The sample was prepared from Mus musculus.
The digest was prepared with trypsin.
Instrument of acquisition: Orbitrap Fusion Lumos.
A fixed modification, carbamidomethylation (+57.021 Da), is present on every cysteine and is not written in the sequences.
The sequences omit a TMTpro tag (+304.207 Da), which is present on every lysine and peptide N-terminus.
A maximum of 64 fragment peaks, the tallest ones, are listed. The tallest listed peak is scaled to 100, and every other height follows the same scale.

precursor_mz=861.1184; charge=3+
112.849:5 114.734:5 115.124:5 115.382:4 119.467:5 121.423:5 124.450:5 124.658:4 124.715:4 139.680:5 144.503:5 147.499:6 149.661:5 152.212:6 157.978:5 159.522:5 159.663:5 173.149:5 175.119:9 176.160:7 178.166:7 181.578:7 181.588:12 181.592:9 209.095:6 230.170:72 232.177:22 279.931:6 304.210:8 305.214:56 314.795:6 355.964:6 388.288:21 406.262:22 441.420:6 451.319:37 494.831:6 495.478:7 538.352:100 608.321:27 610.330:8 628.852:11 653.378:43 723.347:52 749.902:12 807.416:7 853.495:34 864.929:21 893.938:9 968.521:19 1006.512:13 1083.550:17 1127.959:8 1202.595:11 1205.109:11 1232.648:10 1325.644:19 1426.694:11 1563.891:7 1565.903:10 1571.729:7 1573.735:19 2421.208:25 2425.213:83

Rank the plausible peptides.
TSDDKTNQDDSLDSK (confident, 99%)

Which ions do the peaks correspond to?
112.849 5 ?
114.734 5 ?
115.124 5 ?
115.382 4 ?
119.467 5 ?
121.423 5 ?
124.450 5 ?
124.658 4 ?
124.715 4 ?
139.680 5 ?
144.503 5 ?
147.499 6 ?
149.661 5 ?
152.212 6 ?
157.978 5 ?
159.522 5 ?
159.663 5 ?
173.149 5 ?
175.119 9 ?
176.160 7 ?
178.166 7 ?
181.578 7 ?
181.588 12 ?
181.592 9 ?
209.095 6 ?
230.170 72 ?
232.177 22 ?
279.931 6 ?
304.210 8 ?
305.214 56 tag ion
314.795 6 ?
355.964 6 ?
388.288 21 ?
406.262 22 b1
441.420 6 ?
451.319 37 y1
494.831 6 ?
495.478 7 ?
538.352 100 y2
608.321 27 b3
610.330 8 ?
628.852 11 b6++
653.378 43 y3
723.347 52 b4
749.902 12 b8++
807.416 7 b9++
853.495 34 y5
864.929 21 b10++
893.938 9 ?
968.521 19 y6
1006.512 13 ?
1083.550 17 y7
1127.959 8 ?
1202.595 11 ?
1205.109 11 ?
1232.648 10 ?
1325.644 19 y9
1426.694 11 y10
1563.891 7 ?
1565.903 10 ?
1571.729 7 ?
1573.735 19 ?
2421.208 25 ?
2425.213 83 ?